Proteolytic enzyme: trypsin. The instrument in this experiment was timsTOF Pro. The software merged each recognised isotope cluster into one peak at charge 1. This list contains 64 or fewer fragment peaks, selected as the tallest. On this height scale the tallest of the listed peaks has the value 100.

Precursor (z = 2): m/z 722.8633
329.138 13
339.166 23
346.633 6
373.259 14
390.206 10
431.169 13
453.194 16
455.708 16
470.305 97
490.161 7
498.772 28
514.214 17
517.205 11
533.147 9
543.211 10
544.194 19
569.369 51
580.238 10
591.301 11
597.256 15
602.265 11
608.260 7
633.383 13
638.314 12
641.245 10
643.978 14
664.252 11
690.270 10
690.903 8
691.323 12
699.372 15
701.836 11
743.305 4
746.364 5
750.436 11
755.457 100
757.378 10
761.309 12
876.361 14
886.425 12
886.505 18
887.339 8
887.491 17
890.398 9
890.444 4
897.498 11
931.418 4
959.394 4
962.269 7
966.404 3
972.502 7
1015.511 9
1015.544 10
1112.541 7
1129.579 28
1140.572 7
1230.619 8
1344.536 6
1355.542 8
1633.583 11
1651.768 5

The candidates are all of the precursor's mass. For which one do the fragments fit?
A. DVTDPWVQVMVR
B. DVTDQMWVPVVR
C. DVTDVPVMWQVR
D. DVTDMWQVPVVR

It's B: DVTDQMWVPVVR. Matched b and y ions: 3 for A, 10 for B, 3 for C and 7 for D.

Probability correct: 99%
Fragment ions:
* 373.259 = y3
* 431.169 = b4
* 470.305 = y4
* 569.369 = y5
* 690.270 = b6
* 755.457 = y6
* 876.361 = b7
* 886.505 = y7
* 1112.541 = y9-NH3
* 1129.579 = y9
* 1230.619 = y10